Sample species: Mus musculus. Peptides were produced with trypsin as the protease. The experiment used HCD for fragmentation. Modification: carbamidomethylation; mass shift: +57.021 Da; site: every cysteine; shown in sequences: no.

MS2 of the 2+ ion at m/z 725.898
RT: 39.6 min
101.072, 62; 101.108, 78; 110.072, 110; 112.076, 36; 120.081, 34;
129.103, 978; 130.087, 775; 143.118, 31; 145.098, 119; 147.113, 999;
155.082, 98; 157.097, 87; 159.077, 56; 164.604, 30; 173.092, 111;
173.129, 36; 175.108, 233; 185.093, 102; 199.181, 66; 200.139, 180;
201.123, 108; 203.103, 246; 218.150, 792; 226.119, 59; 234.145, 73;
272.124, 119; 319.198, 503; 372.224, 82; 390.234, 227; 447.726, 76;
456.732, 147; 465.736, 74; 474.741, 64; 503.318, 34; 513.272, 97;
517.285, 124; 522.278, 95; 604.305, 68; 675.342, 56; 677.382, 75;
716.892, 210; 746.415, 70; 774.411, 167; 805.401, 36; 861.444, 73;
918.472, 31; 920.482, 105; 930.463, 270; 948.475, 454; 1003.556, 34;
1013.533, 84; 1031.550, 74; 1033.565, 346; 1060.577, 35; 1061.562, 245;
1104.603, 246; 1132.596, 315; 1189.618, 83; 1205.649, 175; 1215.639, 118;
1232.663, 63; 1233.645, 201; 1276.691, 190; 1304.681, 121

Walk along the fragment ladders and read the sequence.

The neutral mass calculated from the precursor m/z 725.898 and charge 2+ is 1449.781 Da.

y series, read from the C-terminus, starting from water plus a proton (19.018):
y1 147.113: +128.095 = K
y2 218.150: +71.037 = A
y3 319.198: +101.048 = T
y4 390.234: +71.036 = A
y5 503.318: +113.084 = L/I
y7 677.382: +174.064 = tentatively S + S
Remaining mass between the last y ion and MH+: 773.41 = a gap, left open

From a start of one proton (1.007), the b ions read from the N-terminal end:
b2 203.103: +202.096 = possibly A + M, or T + T
b? 604.305: +401.202 = a gap, left open
b? 675.342: +71.037 = A
b? 774.411: +99.069 = V
b? 861.444: +87.033 = S
b? 948.475: +87.031 = S
b? 1061.562: +113.087 = L/I
b? 1132.596: +71.034 = A
b? 1233.645: +101.049 = T
b? 1304.681: +71.036 = A
From the final b ion to the whole peptide (MH+ minus water): 128.10 = K

These singly charged ions give only part of the sequence: [202.096][401.202]AVSSLATAK. L stands for leucine or isoleucine, which have the same mass.

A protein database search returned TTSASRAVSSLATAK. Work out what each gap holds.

TT accounts for the 202.096 gap (calc. 202.095).
SASR accounts for the 401.202 gap (calc. 401.202).
Its calculated mass is 1449.779 Da, and the precursor gives 1449.781.

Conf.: near certain, 99%
Identified fragments: 101.108 is imm(K); 129.103 is y1-H2O; 130.087 is y1-NH3; 145.098 is internal AT-CO; 147.113 is y1; 155.082 is internal AT-H2O; 159.077 is internal SA; 173.092 is internal AT; 175.108 is a2; 185.093 is b2-H2O; 200.139 is y2-H2O; 201.123 is y2-NH3; 203.103 is b2; 218.150 is y2; 272.124 is b3-H2O; 319.198 is y3; 372.224 is y4-H2O; 390.234 is y4; 465.736 is b10-H2O++; 474.741 is b10++; 503.318 is y5; 522.278 is b11-H2O++; 604.305 is b6; 675.342 is b7; 677.382 is y7; 716.892 is prec-H2O++; 746.415 is a8; 774.411 is b8; 861.444 is b9; 920.482 is a10; 930.463 is b10-H2O; 948.475 is b10; 1033.565 is a11; 1061.562 is b11; 1104.603 is a12; 1132.596 is b12; 1205.649 is a13; 1215.639 is b13-H2O; 1233.645 is b13; 1276.691 is a14; 1304.681 is b14